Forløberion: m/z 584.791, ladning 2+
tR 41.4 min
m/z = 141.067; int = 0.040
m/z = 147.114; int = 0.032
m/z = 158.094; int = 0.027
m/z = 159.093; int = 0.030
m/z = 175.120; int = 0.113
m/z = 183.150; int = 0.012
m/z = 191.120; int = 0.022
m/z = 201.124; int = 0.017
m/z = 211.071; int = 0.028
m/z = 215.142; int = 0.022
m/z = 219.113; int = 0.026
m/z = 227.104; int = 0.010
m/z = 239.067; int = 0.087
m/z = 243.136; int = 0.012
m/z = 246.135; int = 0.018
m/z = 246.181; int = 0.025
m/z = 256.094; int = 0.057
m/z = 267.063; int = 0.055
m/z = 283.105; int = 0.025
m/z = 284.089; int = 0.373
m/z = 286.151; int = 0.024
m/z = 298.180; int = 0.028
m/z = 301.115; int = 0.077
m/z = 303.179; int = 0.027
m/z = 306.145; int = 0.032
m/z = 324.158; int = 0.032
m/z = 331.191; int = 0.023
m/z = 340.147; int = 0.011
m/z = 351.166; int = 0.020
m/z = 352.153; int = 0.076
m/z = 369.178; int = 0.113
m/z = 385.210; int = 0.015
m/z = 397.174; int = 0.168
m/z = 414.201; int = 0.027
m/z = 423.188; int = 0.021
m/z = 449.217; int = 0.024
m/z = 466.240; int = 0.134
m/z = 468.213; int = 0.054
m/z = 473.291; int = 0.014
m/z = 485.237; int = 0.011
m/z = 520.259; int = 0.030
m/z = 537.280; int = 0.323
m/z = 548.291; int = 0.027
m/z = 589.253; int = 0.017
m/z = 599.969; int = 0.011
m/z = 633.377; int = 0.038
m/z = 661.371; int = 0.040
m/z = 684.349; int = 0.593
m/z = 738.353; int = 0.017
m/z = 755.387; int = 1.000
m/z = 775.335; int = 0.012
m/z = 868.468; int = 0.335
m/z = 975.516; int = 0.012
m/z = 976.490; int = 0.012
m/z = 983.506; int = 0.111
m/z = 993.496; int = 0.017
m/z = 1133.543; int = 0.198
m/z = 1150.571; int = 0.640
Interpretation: (+57.02)-QDIAFAYQR
Probability: 80%
Neutral mass: 1167.567 Da
Assigned peaks: 158.09 -> a1, 175.12 -> y1, 191.12 -> int. AF-CO, 219.11 -> int. AF, 283.11 -> b2-H2O, 284.09 -> b2-NH3, 286.15 -> y2-NH3, 301.12 -> b2, 303.18 -> y2, 397.17 -> b3-NH3, 414.20 -> b3, 449.22 -> y3-NH3, 466.24 -> y3, 468.21 -> b4-NH3, 485.24 -> b4, 520.26 -> y4-NH3, 537.28 -> y4, 684.35 -> y5, 738.35 -> y6-NH3, 755.39 -> y6, 868.47 -> y7, 983.51 -> y8

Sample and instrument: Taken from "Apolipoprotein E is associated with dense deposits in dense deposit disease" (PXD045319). organism=Homo sapiens. Sample conditions: material: laser-microdissected glomeruli (FFPE kidney biopsy); clinical group: C3 glomerulonephritis. The peptides result from digestion with trypsin.